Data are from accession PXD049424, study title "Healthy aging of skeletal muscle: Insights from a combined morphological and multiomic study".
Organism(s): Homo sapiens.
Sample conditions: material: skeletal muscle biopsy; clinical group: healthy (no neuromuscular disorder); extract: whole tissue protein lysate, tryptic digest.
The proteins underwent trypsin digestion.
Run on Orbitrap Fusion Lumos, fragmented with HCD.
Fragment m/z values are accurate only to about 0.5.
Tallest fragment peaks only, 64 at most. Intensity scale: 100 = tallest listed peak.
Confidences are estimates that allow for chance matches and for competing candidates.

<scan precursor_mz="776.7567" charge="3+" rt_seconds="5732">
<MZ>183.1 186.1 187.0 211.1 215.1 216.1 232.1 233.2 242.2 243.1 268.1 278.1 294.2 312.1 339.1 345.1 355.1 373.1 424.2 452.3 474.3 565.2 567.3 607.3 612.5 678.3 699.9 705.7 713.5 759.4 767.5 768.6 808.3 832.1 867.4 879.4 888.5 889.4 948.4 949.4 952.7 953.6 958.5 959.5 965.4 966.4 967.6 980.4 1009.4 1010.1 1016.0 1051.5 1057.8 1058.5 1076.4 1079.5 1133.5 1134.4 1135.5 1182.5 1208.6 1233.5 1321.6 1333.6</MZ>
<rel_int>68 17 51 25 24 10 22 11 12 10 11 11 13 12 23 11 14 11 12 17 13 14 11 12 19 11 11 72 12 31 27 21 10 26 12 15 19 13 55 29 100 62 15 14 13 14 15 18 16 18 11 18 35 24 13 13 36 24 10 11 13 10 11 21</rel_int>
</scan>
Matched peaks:
mz,ion
294.2,y(2) +FK
183.1,y(3)²⁺ +A
607.3,y(5) +IE
948.4,y(8) +PED
1076.4,y(9) +K
1133.5,y(10) +G
567.3,y(10)²⁺
1333.6,y(12) +TV
832.1,y(15)²⁺ +ICI
888.5,y(16)²⁺ +I
952.7,y(18)²⁺ +GA
1057.8,y(20)²⁺ +PI
705.7,y(20)³⁺
215.1,b(2) +DV
312.1,b(3) +P
1058.5,y(9)-H2O
187.0,a(2)
949.4,y(8) M+1
1134.4,y(10) M+1
Peptide: DVPIGAIICITVGKPEDIEAFK
Certainty: firm
Modified residues: none
Intensity explained: 48%
Bond coverage: 12 of 21
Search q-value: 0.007
Protein match: Dihydrolipoyllysine-residue acetyltransferase component of pyruvate dehydrogenase complex, mitochondrial (DLAT, P10515)
Protein positions: 156-177
Order not shown by the fragments: D1-V2, G5-A6, I8-I10, T11-V12, P15-D17, I18-E19, F21-K22